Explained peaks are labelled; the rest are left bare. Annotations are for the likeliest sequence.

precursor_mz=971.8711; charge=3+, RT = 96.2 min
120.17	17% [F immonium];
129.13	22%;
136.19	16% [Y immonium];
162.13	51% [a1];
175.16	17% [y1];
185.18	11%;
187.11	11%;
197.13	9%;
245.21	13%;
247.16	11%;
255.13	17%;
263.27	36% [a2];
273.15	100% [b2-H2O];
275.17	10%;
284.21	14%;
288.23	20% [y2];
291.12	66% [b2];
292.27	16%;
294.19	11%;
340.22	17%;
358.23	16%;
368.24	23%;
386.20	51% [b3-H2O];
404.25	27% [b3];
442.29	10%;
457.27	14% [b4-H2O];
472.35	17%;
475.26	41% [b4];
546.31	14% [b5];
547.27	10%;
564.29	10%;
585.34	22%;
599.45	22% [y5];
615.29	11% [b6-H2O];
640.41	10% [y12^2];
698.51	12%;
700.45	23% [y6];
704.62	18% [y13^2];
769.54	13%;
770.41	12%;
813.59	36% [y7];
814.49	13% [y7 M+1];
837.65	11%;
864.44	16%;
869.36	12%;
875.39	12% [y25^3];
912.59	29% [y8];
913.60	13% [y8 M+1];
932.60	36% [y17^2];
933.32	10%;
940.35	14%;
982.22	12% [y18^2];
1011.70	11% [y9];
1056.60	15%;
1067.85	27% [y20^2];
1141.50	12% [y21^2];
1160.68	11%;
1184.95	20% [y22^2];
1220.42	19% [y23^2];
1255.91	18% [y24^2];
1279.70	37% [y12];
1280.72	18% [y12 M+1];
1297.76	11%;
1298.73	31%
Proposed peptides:
* (ac)-FTIAASFGNVHGVYKPGNVVLTPTILR (90%)
Matched intensity: 66%; Backbone bonds with an ion: 17 of 26; Measured neutral mass: 2912.591 Da

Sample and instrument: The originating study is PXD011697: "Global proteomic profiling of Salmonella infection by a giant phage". The sample derives from Salmonella phage SPN3US. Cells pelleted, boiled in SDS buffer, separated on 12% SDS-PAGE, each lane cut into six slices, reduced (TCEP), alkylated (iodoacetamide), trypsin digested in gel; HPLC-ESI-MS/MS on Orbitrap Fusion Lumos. Recorded for this sample: material: cells; medium: M9CA medium with glucose. Proteolytic enzyme: trypsin. MS/MS acquired on Orbitrap Fusion Lumos. Fragment masses are of low resolution, good to about 0.5 m/z.